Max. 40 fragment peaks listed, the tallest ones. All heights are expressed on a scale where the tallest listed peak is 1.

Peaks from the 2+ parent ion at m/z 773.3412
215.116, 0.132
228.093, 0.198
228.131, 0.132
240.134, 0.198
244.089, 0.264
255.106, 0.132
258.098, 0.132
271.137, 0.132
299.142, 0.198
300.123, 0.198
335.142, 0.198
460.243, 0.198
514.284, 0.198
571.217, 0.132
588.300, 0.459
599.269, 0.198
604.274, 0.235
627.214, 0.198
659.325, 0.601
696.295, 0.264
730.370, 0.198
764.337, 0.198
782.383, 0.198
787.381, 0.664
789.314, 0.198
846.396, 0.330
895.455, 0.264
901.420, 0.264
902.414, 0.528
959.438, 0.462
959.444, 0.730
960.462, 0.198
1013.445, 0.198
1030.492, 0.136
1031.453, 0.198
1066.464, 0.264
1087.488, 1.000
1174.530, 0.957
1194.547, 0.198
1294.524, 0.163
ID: GEGGASGENGAAGAMGPR, probability 99%
Theoretical neutral mass: 1544.6638 Da | Precursor mass error: +2.6 ppm | Backbone bonds with an ion: 9 of 17 | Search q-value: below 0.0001 | Observed mass: 1544.668 Da | Order not fixed by the main ion series: G1-G3, G4-A5, G13-R18
Identified fragments:
| m/z | ion |
|---|---|
| 244.089 | b3 |
| 271.137 | AAGA internal |
| 588.300 | y6 |
| 659.325 | y7 |
| 730.370 | y8 |
| 764.337 | p-H2O++ |
| 787.381 | y9 |
| 901.420 | y10 |
| 1013.445 | y11-NH3 |
| 1030.492 | y11 |
| 1087.488 | y12 |
| 1174.530 | y13 |

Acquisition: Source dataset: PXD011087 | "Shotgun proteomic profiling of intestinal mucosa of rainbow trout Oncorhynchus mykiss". Sample from Oncorhynchus mykiss. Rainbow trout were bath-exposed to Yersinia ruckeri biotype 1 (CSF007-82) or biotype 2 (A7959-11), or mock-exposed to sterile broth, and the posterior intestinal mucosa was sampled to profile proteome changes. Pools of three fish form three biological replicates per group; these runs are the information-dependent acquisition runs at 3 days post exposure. Posterior intestinal mucosa scraped, pooled from 3 fish, lysed in urea/thiourea/CHAPS buffer, FASP digestion with trypsin/Lys-C, iRT peptides spiked; microflow C18 LC on TripleTOF 5600+, information-dependent acquisition (Top-40) for library, SWATH for quantification. Sample conditions: material: posterior intestinal mucosa; treatment: mock exposure (sterile tryptic soya broth); time: 3 days post exposure; extract: FASP tryptic digest. The digestion used trypsin. The instrument used was TripleTOF 5600.